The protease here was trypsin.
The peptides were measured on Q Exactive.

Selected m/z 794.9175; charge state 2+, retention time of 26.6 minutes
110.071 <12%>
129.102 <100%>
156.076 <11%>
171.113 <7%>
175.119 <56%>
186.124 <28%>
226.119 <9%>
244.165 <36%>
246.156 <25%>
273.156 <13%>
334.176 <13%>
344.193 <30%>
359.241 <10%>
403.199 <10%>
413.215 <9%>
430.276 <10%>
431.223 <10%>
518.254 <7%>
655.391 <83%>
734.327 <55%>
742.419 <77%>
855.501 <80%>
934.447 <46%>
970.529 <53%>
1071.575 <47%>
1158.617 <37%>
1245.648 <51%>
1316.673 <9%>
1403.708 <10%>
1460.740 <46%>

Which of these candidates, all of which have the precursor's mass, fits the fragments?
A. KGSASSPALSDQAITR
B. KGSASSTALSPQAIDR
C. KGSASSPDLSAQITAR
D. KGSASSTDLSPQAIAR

It is D, KGSASSTDLSPQAIAR. Matched b and y ions by option: 12 for A, 13 for B, 13 for C and 21 for D.

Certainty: 0.99
Ion assignments: 175.12: y1, 186.12: b2, 226.12: PQ internal, 246.16: y2, 273.16: b3, 344.19: b4, 359.24: y3, 413.22: b5-H2O, 430.28: y4, 431.22: b5, 518.25: b6, 655.39: y6, 734.33: b8, 742.42: y7, 855.50: y8, 934.45: b10, 970.53: y9, 1071.58: y10, 1158.62: y11, 1245.65: y12, 1316.67: y13, 1403.71: y14, 1460.74: y15